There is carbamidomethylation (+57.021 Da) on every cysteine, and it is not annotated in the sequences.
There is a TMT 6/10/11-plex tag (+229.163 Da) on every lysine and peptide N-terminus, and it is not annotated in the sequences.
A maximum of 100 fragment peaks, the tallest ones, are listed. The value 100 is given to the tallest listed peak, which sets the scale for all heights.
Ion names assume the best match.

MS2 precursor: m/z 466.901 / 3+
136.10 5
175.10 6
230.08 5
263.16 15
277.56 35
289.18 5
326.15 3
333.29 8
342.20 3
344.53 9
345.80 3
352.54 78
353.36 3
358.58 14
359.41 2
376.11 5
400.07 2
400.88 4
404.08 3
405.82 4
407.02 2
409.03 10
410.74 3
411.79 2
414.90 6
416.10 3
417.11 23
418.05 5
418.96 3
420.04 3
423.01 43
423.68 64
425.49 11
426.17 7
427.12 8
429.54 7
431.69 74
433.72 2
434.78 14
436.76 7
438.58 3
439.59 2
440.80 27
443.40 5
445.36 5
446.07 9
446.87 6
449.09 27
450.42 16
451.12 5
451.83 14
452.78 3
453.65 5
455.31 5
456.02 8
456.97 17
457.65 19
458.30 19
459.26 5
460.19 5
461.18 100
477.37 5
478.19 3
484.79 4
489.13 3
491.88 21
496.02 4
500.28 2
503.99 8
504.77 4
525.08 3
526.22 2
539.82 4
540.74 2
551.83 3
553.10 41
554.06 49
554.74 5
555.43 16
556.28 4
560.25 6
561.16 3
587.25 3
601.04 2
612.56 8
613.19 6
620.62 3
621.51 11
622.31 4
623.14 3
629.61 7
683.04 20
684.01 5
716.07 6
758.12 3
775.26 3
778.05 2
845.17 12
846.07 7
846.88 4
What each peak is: 417.11 = y3, 554.06 = y4, 277.56 = y4^2+, 683.04 = y5, 423.68 = y6^2+, 553.10 = b2, 358.58 = b3^2+, 845.17 = b4, 423.01 = b4^2+, 555.43 = b6^2+, 409.03 = b7^3+, 491.88 = b5^2+ or y7^2+, 418.05 = y3 iso1, 684.01 = y5 iso1
Shortlist:
1. WHYEHQNR (99%)
PTMs: only the fixed ones
Formula: C60[13C]4H88N19[15N]O16
Explained intensity: 32%
Cleavages seen: 6 of 7
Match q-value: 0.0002
From protein: Neurobeachin (Nbea, Q9EPN1)
Residues: 2928-2935
Protein's organism: Mus musculus
Observed mass: 1397.681 Da
Residues the ladder does not order: W1-H2

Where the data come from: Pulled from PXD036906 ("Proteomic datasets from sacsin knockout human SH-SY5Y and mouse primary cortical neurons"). Sample from Mus musculus. Enzyme used for proteolysis: trypsin. Fragmentation | CID. MS2 resolution: low (0.5 m/z tolerance).